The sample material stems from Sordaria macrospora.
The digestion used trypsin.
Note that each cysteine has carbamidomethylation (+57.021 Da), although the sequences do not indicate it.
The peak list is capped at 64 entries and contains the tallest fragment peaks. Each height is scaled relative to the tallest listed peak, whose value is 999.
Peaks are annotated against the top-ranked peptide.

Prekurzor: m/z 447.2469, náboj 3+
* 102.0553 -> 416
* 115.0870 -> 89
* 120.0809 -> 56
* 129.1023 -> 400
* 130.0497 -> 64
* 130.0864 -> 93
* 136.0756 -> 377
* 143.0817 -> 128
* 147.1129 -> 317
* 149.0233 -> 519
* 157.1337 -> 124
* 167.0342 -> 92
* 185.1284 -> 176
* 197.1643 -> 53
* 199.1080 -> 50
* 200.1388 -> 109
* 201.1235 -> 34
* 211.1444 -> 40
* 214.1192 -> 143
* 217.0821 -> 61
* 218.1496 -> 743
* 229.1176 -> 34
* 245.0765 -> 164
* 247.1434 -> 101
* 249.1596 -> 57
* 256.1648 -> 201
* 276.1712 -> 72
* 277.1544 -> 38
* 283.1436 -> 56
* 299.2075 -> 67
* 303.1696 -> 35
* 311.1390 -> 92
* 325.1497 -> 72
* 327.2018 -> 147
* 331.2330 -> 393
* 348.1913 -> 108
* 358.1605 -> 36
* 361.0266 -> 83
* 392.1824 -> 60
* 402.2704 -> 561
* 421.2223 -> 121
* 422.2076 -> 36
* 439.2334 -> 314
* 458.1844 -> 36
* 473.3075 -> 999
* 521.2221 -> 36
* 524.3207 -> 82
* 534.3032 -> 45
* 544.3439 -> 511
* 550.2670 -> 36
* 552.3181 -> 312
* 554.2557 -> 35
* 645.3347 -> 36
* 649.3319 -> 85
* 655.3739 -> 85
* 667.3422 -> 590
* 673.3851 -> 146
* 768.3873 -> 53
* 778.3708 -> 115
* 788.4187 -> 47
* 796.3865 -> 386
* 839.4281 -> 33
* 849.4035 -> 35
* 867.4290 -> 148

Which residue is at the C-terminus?
That is lysine (K).

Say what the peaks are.
102.06 (Imm-E); 115.09 (int. AA-CO); 120.08 (Imm-F); 129.10 (y1-H2O); 130.09 (y1-NH3); 136.08 (Imm-Y); 143.08 (int. AA); 147.11 (y1); 157.13 (int. AI-CO); 185.13 (int. AI); 200.14 (y2-H2O); 201.12 (y2-NH3); 214.12 (int. AAA); 217.08 (int. DE-CO); 218.15 (y2); 229.12 (int. LD); 245.08 (int. DE); 249.16 (int. YL-CO); 256.16 (int. AAI); 276.17 (b2); 277.15 (int. YL); 283.14 (int. FY-CO); 311.14 (int. FY); 327.20 (int. AAAI); 331.23 (y3); 358.16 (int. LDE); 392.18 (int. YLD); 402.27 (y4); 421.22 (b3-H2O); 422.21 (b3-NH3); 439.23 (b3); 473.31 (y5); 521.22 (int. YLDE); 524.32 (a4); 534.30 (b4-H2O); 544.34 (y6); 552.32 (b4); 649.33 (b5-H2O); 655.37 (y7-H2O); 667.34 (b5); 673.39 (y7); 768.39 (a6); 778.37 (b6-H2O); 788.42 (y8); 796.39 (b6); 839.43 (a7); 867.43 (b7)

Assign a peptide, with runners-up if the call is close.
KFYLDEAAAIAK
How sure: 0.99

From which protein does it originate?
adenosylmethionine decarboxylase (SMACR_03157, A0A8S8ZY19), residues 271 to 282.